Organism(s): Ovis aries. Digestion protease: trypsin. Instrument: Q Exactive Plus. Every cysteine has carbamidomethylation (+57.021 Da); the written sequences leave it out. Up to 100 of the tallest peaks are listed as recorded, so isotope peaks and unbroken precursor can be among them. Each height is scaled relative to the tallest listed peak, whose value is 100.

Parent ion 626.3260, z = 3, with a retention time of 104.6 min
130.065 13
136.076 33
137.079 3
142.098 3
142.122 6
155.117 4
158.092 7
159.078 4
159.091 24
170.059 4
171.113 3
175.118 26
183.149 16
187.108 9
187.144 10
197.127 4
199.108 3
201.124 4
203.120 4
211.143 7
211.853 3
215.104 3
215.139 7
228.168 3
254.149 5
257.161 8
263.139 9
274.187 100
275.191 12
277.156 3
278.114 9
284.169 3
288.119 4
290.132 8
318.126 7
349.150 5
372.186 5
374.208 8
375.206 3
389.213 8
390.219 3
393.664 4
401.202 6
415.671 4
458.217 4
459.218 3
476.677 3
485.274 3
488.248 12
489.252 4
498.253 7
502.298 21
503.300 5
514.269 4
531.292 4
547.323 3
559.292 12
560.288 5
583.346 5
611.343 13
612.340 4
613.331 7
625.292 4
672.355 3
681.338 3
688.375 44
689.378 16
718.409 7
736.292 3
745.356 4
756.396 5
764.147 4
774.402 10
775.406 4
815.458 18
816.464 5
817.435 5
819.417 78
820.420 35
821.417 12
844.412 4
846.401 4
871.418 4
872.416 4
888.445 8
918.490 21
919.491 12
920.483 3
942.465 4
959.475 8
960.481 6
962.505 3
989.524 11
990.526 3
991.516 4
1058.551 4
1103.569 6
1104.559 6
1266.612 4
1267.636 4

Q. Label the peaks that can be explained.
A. [(175.118, "y1 +R"), (274.187, "y2 +V"), (389.213, "y3 +D"), (502.298, "y4 +L"), (688.375, "y5 +W"), (819.417, "y6 +M"), (918.490, "y7 +V"), (989.524, "y8 +A"), (1103.569, "y9 +N"), (215.139, "b2 +LT"), (401.202, "b4 +GE"), (498.253, "b5 +P"), (611.343, "b6 +L"), (774.402, "b7 +Y"), (888.445, "b8 +N"), (959.475, "b9 +A"), (1058.551, "b10 +V"), (158.092, "y1-NH3"), (257.161, "y2-NH3"), (372.186, "y3-NH3"), (485.274, "y4-NH3"), (197.127, "b2-H2O"), (254.149, "b3-H2O"), (756.396, "b7-H2O"), (871.418, "b8-NH3"), (942.465, "b9-NH3"), (187.144, "a2"), (583.346, "a6"), (171.113, "internal-AV"), (183.149, "internal-PL-CO"), (187.108, "internal-DV-CO"), (211.143, "internal-PL"), (215.104, "internal-DV"), (277.156, "internal-LY"), (278.114, "internal-YN"), (288.119, "internal-TGE"), (290.132, "internal-MW-CO"), (318.126, "internal-MW"), (349.150, "internal-YNA"), (374.208, "internal-PLY"), (488.248, "internal-PLYN"), (514.269, "internal-WLDV"), (136.076, "immonium Y"), (159.091, "immonium W"), (137.079, "immonium Y isotope"), (275.191, "y2 isotope"), (390.219, "y3 isotope"), (489.252, "internal-PLYN isotope"), (503.300, "y4 isotope"), (689.378, "y5 isotope"), (775.406, "b7 isotope"), (820.420, "y6 isotope"), (821.417, "y6 2nd isotope"), (872.416, "b8-NH3 isotope"), (919.491, "y7 isotope"), (960.481, "b9 isotope"), (990.526, "y8 isotope")]

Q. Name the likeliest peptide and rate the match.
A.
- LTGEPLYNAVMWLDVR | high, 99%

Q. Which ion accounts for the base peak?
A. m/z 274.187 is identified as y2, representing the last 2 residues (VR), charge 1+.